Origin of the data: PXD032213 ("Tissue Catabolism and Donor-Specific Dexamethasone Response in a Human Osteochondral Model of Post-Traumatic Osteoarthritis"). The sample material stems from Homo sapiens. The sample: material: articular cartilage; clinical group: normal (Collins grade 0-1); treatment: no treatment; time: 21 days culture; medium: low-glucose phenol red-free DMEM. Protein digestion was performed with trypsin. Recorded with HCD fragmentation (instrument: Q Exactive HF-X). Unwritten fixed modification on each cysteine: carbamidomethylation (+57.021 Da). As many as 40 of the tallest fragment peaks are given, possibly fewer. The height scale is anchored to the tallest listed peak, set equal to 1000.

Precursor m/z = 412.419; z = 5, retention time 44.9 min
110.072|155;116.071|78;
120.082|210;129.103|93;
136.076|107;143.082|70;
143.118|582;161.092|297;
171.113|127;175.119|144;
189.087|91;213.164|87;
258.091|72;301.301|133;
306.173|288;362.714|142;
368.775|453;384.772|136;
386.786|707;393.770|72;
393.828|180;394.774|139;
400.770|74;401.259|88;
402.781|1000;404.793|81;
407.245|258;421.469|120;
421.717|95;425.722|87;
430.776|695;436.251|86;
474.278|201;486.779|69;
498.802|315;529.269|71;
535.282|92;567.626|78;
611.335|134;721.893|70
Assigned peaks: 175.12 is y1 +R, 474.28 is y4 +GNK, 611.34 is y5 +H, 306.17 is y5^2+, 362.71 is y6^2+ +I, 436.25 is y7^2+ +F, 486.78 is y8^2+ +T, 721.89 is y12^2+, 171.11 is b2 +GL, 535.28 is y9-17^2+, 143.12 is a2, 110.07 is immonium H, 120.08 is immonium F
Best candidate: GLTSPCKDINTFIHGNKR
Match confidence: probable, 90%
Molecular formula: C88H144N28O27S
Calculated monoisotopic mass: 2057.0476 Da
Species: Homo sapiens
Observed mass: 2057.059 Da
Order taken from the database: G1-L2, T3-C6, K7-N10, G15-K17